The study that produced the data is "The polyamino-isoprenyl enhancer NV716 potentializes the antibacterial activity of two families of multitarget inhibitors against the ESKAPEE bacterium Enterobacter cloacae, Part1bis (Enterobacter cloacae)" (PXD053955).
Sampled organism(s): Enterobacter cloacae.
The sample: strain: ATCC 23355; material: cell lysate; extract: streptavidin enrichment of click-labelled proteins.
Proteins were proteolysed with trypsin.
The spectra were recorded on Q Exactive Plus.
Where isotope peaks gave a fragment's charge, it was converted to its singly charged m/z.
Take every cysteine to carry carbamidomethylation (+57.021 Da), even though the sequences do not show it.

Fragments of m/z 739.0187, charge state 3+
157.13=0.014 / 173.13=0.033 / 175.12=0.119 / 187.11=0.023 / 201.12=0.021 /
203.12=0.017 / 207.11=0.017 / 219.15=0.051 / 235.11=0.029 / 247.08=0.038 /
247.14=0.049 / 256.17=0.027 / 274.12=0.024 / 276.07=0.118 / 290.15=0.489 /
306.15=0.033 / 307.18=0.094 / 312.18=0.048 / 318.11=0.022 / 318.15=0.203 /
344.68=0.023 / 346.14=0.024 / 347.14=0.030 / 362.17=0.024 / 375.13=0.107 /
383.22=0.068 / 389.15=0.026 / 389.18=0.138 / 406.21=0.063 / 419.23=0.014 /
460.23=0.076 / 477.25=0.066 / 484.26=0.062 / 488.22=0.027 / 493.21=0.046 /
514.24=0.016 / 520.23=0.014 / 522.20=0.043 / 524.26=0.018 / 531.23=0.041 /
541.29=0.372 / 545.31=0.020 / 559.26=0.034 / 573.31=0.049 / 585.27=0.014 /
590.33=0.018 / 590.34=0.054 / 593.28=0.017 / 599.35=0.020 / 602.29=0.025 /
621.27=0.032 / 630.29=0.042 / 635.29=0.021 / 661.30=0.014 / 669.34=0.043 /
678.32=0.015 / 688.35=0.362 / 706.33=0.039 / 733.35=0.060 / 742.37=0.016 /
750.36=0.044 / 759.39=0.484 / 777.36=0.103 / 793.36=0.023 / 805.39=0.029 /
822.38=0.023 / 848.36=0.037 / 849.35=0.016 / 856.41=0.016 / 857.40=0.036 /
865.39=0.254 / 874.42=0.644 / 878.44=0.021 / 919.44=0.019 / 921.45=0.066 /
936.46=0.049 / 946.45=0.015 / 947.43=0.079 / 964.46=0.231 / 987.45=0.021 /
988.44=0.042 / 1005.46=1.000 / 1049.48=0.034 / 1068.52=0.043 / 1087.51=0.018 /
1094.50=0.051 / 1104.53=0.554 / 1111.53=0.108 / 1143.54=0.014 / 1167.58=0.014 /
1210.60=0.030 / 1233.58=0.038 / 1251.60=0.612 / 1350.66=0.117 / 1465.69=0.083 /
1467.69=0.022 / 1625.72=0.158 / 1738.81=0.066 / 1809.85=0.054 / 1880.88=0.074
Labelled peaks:
y1 +R	175.12
y2 +H	312.18
y3 +A	383.22
y4 +T	484.26
y5 +G	541.29
y6 +F	688.35
y6 2+	344.68
y7 +A	759.39
y8 +D	874.42
y9 +M	1005.46
y10 +V	1104.53
y11 +F	1251.60
y12 +V	1350.66
y13 +D	1465.69
y13 2+	733.35
y14 +C	1625.72
y15 +L	1738.81
y16 +A	1809.85
y17 +A	1880.88
b3 +[Carbamyl]-KYA	406.21
b4 +A	477.25
b5 +L	590.33
b6 +C	750.36
b7 +D	865.39
b8 +V	964.46
b9 +F	1111.53
b10 +V	1210.60
y5-NH3	524.26
y7-NH3	742.37
y8-H2O	856.41
y8-NH3	857.40
y9-H2O	987.45
y9-NH3	988.44
y10-NH3	1087.51
y11-H2O	1233.58
b2-NH3	318.15
b3-NH3	389.18
b5-NH3	573.31
b7-NH3	848.36
b8-H2O	946.45
b8-NH3	947.43
b9-NH3	1094.50
a2	307.18
a8	936.46
int YA-CO	207.11
int VF-CO	219.15
int YA	235.11
int MD	247.08
int VF	247.14
int AAL	256.17
int LC	274.12
int CD	276.07
int YAA	306.15
int MDA	318.11
int VMD	346.14
int DVF	362.17
int CDV	375.13
int YAAL	419.23
int LCDV	488.22
int FVMD	493.21
int CDVF	522.20
Potential peptides:
#1 [Carbamyl]-KYAALCDVFVMDAFGTAHR: 90%
Precursor error: -0.3 ppm
Intensity explained: 82%
Cleavages seen: 17 of 18
Protein: Phosphoglycerate kinase (pgk, A0A6S5JWX2)
Residues: 128-146
Protein's organism: Enterobacter cloacae
Observed mass: 2214.034 Da
Order not fixed by the main ion series: K1-Y2